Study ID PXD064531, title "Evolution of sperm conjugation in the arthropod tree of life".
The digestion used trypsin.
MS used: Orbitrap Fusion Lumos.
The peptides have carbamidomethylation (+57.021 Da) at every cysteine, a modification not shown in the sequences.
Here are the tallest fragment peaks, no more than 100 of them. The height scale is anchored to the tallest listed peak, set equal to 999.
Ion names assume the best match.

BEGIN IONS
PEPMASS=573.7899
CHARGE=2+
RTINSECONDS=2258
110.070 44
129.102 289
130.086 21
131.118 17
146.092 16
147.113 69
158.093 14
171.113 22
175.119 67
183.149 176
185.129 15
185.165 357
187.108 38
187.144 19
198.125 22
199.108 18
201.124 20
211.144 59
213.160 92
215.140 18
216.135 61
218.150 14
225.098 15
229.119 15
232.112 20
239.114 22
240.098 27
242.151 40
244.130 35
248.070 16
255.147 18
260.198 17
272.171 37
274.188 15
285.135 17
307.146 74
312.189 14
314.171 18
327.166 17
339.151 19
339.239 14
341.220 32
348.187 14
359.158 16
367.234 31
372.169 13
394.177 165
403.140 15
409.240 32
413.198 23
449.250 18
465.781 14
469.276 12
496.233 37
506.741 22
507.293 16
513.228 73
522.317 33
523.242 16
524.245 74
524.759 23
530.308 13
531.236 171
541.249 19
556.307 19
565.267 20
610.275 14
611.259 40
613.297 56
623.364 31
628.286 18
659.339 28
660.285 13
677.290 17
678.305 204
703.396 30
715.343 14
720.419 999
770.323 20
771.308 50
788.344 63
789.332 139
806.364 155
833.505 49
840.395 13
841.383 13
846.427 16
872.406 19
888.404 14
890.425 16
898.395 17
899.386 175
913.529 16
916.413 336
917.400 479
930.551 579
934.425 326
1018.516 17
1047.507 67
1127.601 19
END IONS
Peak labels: 147.11 [y1 +K], 307.15 [y2 +C], 394.18 [y3 +S], 531.24 [y4 +H], 678.31 [y5 +F], 806.36 [y6 +Q], 934.43 [y7 +Q], 1047.51 [y8 +I], 213.16 [b2 +VI], 341.22 [b3 +Q], 469.28 [b4 +Q], 129.10 [y1-H2O], 130.09 [y1-NH3], 513.23 [y4-H2O], 788.34 [y6-H2O], 789.33 [y6-NH3], 916.41 [y7-H2O], 917.40 [y7-NH3], 185.17 [a2], 225.10 [internal HS], 242.15 [internal IQ], 248.07 [internal SC], 285.14 [internal FH], 372.17 [internal FHS], 413.20 [internal QFH], 110.07 [Imm-H]
Rank 1: VIQQFHSCK, 99%
Modifications: only the fixed ones | Calculated mass: 1145.5652 Da | Share of listed intensity explained: 48% | Cleavages seen: 8 of 8 | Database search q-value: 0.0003 | Termini: one end was not made by the enzyme